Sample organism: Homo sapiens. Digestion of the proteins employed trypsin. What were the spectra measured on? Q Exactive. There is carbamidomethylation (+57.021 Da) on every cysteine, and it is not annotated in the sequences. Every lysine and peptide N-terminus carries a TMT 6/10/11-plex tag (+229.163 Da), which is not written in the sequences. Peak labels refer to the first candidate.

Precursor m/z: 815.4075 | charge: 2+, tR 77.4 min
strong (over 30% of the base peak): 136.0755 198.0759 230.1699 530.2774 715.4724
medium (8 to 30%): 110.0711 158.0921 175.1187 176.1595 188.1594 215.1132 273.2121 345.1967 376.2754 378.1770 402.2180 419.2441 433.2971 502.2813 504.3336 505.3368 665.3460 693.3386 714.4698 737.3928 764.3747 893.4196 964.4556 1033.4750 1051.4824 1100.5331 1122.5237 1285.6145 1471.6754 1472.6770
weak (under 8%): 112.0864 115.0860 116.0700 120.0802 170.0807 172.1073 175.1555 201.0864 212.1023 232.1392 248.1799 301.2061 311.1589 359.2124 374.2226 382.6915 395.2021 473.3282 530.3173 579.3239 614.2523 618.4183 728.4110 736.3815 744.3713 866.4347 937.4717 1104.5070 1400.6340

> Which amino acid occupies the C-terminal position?
That is arginine (R).

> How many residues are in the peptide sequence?
The peptide has 13 residues.

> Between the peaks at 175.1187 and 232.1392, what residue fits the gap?
Gap of 57.0205 observed, consistent with residue mass 57.0215 for glycine (G).

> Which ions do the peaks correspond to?
y1 +R 175.1187; y2 +G 232.1392; y3 +Y 395.2021; y5 +AL 579.3239; y7 +AS 737.3928; y8 +E 866.4347; y9 +A 937.4717; y10 +Y 1100.5331; y12 +GQ 1285.6145; b1 +N[Deamidated] 345.1967; b2 +G 402.2180; b3 +Q 530.2774; b4 +Y 693.3386; b5 +A 764.3747; b6 +E 893.4196; b7 +A 964.4556; b8 +S 1051.4824; b9 +A 1122.5237; y1-NH3 158.0921; y2-NH3 215.1132; y3-NH3 378.1770; b8-H2O 1033.4750; b9-H2O 1104.5070; a2 374.2226; a3 502.2813; a4 665.3460; a5 736.3815; internal-AE 201.0864; imm(R-NH3) 112.0864; imm(Y) 136.0755; whole tag 230.1699

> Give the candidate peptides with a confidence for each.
{"N[Deamidated]GQYAEASALYGR": 0.99}

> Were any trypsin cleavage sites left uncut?
There are none.